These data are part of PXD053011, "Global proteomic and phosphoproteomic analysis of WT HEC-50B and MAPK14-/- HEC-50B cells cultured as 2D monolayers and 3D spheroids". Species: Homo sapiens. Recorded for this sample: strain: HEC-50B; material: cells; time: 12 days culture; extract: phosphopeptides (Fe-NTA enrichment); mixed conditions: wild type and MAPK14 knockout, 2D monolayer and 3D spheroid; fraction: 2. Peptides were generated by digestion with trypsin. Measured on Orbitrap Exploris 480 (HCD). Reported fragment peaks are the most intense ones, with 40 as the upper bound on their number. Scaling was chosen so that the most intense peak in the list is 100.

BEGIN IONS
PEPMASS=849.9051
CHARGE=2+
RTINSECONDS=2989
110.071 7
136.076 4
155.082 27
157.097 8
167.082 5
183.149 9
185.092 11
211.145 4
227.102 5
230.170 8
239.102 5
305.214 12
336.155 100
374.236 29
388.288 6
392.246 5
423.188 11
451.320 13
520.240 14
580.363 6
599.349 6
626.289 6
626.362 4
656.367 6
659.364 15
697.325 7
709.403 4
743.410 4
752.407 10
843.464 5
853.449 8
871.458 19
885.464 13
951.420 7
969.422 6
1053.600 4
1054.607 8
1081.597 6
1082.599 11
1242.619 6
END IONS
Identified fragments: 336.155 (y3) | 155.082 (int(PG)) | 871.458 (b7-98) | 520.240 (y5) | 305.214 (whole tag) | 185.092 (int(PS)) | 423.188 (y4) | 183.149 (int(PL-28)) | 157.097 (int(PS-28)) | 697.325 (b4) | 951.420 (b7-18) | 599.349 (b4-98) | 1081.597 (b9-98) | 626.289 (b3) | 656.367 (b5-98) | 167.082 (int(PS-18)) | 239.102 (y2) | 136.076 (immonium Y) | 211.145 (int(PL))
ID: (+304.21)-S(+79.97)PGAGSQPLPSPGY [99%]
PTMs: a TMTpro tag on the N-terminus and phosphorylation on S1
Monoisotopic mass: 1697.7987 Da
Explained intensity: 60%
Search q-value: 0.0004
Residues the ladder does not order: S1-G3, G5-L9, G13-Y14